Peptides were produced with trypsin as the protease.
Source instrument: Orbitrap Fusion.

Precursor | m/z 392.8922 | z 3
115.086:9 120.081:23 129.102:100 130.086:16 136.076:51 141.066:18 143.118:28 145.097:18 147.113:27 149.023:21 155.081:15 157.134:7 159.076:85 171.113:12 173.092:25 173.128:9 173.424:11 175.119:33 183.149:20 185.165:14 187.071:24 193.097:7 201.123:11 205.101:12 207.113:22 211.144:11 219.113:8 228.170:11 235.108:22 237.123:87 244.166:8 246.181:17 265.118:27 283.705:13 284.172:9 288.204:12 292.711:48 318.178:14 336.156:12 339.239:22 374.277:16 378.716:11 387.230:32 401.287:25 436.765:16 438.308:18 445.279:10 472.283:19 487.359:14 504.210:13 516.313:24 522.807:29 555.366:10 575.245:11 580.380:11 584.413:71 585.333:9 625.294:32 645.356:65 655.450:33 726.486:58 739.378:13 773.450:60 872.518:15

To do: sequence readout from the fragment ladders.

Charge 3+ and m/z 392.8922 put the neutral mass of the precursor at 1175.655 Da.

Reading the y ions from the C-terminus, with water plus a proton (19.018) as the start:
y1 147.113: +128.095 = K
y2 246.181: +99.068 = V
y3 374.277: +128.096 = K
y4 487.359: +113.082 = L/I
y5 584.413: +97.054 = P
y6 655.450: +71.037 = A
y7 726.486: +71.036 = A
Interval from the last y ion to the full peptide (MH+): 450.18 = an unread stretch

Sequence with mass gaps: [450.18]AAPLKVK. L = Leu or Ile.

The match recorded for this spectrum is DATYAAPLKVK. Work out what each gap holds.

Gap 450.18 -> DATY (450.175)
Whole peptide: calculated 1175.655 Da, measured 1175.655.

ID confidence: firm, 99%
Explained peaks:
- y1-H2O, 129.102
- y1-NH3, 130.086
- Y immonium, 136.076
- y1, 147.113
- a2, 159.076
- b2, 187.071
- y2-H2O, 228.170
- y2, 246.181
- y5(2+), 292.711
- internal-ATY, 336.156
- internal-PLK, 339.239
- y3, 374.277
- y8-NH3(2+), 436.765
- internal-PLKV, 438.308
- y8(2+), 445.279
- y4, 487.359
- b5-H2O, 504.210
- y10-NH3(2+), 522.807
- b6-H2O, 575.245
- y5, 584.413
- y6, 655.450
- y7, 726.486
- y8-NH3, 872.518